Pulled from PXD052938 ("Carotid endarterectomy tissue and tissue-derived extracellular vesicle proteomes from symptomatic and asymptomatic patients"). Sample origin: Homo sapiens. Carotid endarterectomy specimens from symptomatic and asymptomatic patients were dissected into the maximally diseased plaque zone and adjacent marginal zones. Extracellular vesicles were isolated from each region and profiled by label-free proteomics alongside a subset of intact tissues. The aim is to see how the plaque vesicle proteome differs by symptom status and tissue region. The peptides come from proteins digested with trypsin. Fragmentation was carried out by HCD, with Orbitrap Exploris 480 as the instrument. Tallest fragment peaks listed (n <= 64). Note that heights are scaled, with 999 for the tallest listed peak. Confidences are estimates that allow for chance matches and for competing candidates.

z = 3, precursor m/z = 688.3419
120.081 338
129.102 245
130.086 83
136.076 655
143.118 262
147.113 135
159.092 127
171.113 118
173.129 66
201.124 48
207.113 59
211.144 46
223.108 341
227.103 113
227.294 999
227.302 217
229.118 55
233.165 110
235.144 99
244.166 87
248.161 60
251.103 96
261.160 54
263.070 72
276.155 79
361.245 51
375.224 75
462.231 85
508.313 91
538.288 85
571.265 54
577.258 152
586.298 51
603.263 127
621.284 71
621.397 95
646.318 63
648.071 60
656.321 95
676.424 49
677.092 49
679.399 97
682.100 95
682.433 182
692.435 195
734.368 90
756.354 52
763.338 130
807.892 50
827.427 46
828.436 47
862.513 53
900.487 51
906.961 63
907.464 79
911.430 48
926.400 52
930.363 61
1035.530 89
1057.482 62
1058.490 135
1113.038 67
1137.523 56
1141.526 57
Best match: SYVVHTNYDEYAIFLTK 99%
Calculated monoisotopic mass: 2062.0048 Da | Precursor mass error: -0.4 ppm | Cleavages seen: 9 of 16 | Protein: Protein AMBP (AMBP, P02760) | Location: 120-136 | Organism: Homo sapiens | Neutral mass: 2062.004 Da | Specificity: one end was not made by the enzyme | Order not shown by the fragments: S1-Y2, T6-Y11
Marked peaks:
| m/z | ion |
|---|---|
| 120.081 | imm(F) |
| 129.102 | y1-H2O |
| 130.086 | y1-NH3 |
| 136.076 | imm(Y) |
| 147.113 | y1 |
| 223.108 | a2 |
| 248.161 | y2 |
| 251.103 | b2 |
| 361.245 | y3 |
| 508.313 | y4 |
| 586.298 | b5 |
| 621.397 | y5 |
| 692.435 | y6 |
| 807.892 | y13^2+ |
| 906.961 | y15^2+ |
| 907.464 | y15^2+ isotope |